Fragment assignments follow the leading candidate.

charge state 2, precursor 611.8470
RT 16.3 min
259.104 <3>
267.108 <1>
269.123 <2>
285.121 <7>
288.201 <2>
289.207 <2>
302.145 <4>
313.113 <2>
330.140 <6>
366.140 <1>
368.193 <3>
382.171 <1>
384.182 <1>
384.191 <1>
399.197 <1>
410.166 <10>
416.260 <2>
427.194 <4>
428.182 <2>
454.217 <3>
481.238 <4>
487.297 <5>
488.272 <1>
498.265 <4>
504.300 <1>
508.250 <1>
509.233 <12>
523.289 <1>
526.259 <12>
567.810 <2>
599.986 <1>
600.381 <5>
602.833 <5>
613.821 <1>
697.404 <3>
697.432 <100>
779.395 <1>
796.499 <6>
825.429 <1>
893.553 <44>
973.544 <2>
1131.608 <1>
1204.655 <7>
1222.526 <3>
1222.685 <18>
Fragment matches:
259.104 → internal SGN
269.123 → internal GNP
288.201 → y2
302.145 → a4
313.113 → b4-NH3
330.140 → b4
368.193 → internal GNPV
399.197 → a5
410.166 → b5-NH3
416.260 → y3
427.194 → b5
487.297 → y4
498.265 → a6
504.300 → y9 2+
508.250 → b6-H2O
509.233 → b6-NH3
526.259 → b6
567.810 → y11-NH3 2+
600.381 → y5
697.432 → y6
796.499 → y7
893.553 → y8
1222.685 → parent
Peptide: ASGNPVPLAQLR (confident)
PTMs: none | Calculated mass: 1221.6830 Da | Mass error: -2.9 ppm | Explained intensity: 83% | Bond coverage: 8 of 11 | From protein: Outer membrane autotransporter barrel domain protein (Amuc_0687, B2UPY9) | Location: 601-612 | Organism: Akkermansia muciniphila | Observed mass: 1221.679 Da | Specificity: one end was not made by the enzyme

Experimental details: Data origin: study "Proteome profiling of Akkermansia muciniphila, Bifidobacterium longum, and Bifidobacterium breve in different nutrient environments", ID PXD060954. This sample is of Akkermansia muciniphila ATCC BAA-835 origin. Digestion was done with trypsin. Instrument for these spectra: timsTOF Pro.